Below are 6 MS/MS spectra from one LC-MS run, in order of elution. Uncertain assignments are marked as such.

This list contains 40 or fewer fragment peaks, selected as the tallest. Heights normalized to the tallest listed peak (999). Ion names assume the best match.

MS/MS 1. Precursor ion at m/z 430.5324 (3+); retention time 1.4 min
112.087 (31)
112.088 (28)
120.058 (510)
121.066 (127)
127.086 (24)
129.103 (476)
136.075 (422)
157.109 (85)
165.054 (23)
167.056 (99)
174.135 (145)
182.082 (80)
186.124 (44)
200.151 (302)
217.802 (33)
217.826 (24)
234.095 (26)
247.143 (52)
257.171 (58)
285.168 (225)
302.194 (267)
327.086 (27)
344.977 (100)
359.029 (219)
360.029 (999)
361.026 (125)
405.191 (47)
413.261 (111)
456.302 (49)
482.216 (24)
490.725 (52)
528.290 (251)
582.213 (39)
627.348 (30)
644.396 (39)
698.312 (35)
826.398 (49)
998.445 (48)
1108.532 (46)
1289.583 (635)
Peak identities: nothing assigned
Likeliest peptide: not identified
Neutral mass: 1288.575 Da

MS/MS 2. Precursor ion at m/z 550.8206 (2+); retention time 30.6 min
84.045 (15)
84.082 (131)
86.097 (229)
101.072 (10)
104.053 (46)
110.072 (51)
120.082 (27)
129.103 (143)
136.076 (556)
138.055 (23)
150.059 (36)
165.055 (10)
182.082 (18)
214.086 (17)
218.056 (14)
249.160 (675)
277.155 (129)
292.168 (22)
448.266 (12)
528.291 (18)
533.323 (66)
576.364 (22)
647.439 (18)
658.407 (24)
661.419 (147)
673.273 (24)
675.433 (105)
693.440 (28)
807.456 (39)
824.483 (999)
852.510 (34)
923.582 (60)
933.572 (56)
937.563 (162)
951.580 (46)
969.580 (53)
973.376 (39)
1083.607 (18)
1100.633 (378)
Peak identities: nothing assigned
Likeliest peptide: no peptide assigned
Neutral mass: 1099.627 Da

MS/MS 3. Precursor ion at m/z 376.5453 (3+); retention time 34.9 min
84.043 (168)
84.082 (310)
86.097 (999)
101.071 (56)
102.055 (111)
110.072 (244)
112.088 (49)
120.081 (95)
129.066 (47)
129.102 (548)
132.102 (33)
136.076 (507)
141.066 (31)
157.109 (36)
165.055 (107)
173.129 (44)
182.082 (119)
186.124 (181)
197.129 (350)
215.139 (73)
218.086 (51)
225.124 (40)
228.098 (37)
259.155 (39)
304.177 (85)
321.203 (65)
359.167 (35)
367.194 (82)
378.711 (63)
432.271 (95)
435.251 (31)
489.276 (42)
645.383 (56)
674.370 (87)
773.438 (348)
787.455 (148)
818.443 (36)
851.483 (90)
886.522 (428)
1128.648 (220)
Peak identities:
- immonium K-17, 84.082
- immonium L/I, 86.097
- immonium Q, 101.071
- immonium R-17, 112.088
- immonium Y, 136.076
- y1, 182.082
- y3, 367.194
- b7, 818.443
Likeliest peptide: RIQYSLGKY (outside chance)
Neutral mass: 1126.614 Da

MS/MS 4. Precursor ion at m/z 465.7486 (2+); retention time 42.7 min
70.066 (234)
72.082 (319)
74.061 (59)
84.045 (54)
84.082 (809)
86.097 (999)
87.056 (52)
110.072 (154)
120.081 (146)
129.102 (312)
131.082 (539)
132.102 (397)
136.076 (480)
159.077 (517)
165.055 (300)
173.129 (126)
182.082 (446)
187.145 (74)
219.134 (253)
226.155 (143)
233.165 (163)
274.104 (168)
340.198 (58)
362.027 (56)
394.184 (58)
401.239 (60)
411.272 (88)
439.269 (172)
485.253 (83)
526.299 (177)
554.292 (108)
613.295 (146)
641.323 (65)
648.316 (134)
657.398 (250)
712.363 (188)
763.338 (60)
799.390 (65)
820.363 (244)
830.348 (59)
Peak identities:
- immonium P, 70.066
- immonium V, 72.082
- immonium K-17, 84.082
- immonium L/I, 86.097
- immonium N, 87.056
- a2, 131.082
- y1, 132.102
- b2, 159.077
- y2, 219.134
- internal PK, 226.155
- b3, 274.104
- internal PKN, 340.198
- internal PKNV, 439.269
- internal PKNVS, 526.299
- b6, 613.295
- y6, 657.398
- b7, 712.363
- b8, 799.390
Likeliest peptide: SADPKNVSI (probable)
Formula: C39H67N11O15; Neutral mass: 929.483 Da

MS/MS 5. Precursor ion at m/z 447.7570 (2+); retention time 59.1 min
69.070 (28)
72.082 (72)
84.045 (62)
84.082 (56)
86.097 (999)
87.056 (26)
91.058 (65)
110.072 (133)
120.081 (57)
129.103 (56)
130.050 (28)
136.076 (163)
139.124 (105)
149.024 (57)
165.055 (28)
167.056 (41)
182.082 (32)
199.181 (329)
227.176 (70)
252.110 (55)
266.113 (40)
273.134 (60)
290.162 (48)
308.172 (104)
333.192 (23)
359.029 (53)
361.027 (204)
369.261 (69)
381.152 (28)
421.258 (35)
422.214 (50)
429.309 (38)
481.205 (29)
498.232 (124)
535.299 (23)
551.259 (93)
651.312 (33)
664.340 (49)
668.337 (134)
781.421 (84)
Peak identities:
- immonium V, 72.082
- immonium E-18, 84.045
- immonium L/I, 86.097
- immonium N, 87.056
- immonium H, 110.072
- a2, 199.181
- b2, 227.176
- internal HN, 252.110
- internal GIH, 308.172
- internal HNE, 381.152
- internal LGIH, 421.258
- internal GIHN, 422.214
- y4-17, 481.205
- y4, 498.232
- y6-17, 651.312
- y6, 668.337
- y7, 781.421
Likeliest peptide: ILGIHNEV (favoured)
Neutral mass: 893.499 Da

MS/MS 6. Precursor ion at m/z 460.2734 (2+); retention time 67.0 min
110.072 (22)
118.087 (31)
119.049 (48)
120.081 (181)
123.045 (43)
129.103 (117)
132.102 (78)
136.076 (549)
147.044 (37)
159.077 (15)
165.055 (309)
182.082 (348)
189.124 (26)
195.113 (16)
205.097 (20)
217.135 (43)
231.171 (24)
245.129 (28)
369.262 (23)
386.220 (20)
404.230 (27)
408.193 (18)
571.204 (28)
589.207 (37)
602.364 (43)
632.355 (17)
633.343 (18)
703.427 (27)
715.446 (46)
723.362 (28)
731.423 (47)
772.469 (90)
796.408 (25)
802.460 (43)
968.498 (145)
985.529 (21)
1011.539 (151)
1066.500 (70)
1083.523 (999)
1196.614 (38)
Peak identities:
- y1, 118.087
- immonium F, 120.081
- y2, 189.124
- b2, 205.097
- y6, 602.364
- b6, 632.355
- a7, 703.427
- y7, 715.446
- b7, 731.423
- y8, 772.469
- b8, 802.460
Likeliest peptide: FGLSRAVAV (probable)
Formula: C42H70N12O11; Neutral mass: 918.532 Da

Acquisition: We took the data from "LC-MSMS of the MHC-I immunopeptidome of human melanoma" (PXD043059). The sample material stems from Homo sapiens. Sample conditions: extract: MHC class I immunoprecipitated peptides. Which protease was used? None; the peptides were measured undigested. Instrument of acquisition: orbitrap.